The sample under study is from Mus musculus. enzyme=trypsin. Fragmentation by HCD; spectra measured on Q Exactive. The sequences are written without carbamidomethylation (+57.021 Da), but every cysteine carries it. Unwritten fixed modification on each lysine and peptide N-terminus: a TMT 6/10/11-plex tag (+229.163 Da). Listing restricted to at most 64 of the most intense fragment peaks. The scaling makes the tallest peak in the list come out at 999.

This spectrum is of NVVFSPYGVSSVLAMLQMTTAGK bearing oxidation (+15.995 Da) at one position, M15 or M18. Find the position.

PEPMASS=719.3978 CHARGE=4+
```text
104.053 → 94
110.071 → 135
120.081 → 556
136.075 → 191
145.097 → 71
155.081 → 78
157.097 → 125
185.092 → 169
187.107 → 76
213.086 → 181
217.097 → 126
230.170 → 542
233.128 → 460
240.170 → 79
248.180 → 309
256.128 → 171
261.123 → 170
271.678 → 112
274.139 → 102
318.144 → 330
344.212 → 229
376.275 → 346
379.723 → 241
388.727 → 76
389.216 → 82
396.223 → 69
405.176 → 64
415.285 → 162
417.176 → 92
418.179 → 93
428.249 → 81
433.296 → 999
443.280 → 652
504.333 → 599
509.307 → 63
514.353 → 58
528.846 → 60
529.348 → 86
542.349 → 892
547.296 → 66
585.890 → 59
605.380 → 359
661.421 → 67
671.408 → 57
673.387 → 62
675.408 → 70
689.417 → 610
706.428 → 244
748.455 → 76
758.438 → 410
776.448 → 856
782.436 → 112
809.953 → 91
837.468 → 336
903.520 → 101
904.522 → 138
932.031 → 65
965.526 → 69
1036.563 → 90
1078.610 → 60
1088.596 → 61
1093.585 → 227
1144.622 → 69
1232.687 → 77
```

M15 is the site: NVVFSPYGVSSVLAM[Oxidation]LQMTTAGK. When tested against y6 at 837.468, y7 at 965.526 and y8 at 1078.610, the placement at M15 holds and the placement at M18 does not.

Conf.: 90%
Matched peaks: 104.05 -> imm(M), 120.08 -> imm(F), 136.08 -> imm(Y), 157.10 -> internal GV, 185.09 -> internal SP, 187.11 -> internal VS, 230.17 -> cleaved tag, 233.13 -> internal PY-CO, 256.13 -> internal VSS-H2O, 261.12 -> internal PY, 274.14 -> internal VSS, 318.14 -> internal PYG, 344.21 -> b1, 376.28 -> y1, 405.18 -> internal SPYG, 415.29 -> a2, 433.30 -> y2, 443.28 -> b2, 504.33 -> y3, 514.35 -> a3, 542.35 -> b3, 605.38 -> y4, 661.42 -> a4, 671.41 -> b4-H2O, 689.42 -> b4, 706.43 -> y5, 748.46 -> a5, 758.44 -> b5-H2O, 776.45 -> b5, 837.47 -> y6, 965.53 -> y7, 1036.56 -> b7, 1078.61 -> y8, 1093.59 -> b8, 1232.69 -> y10-CH4SO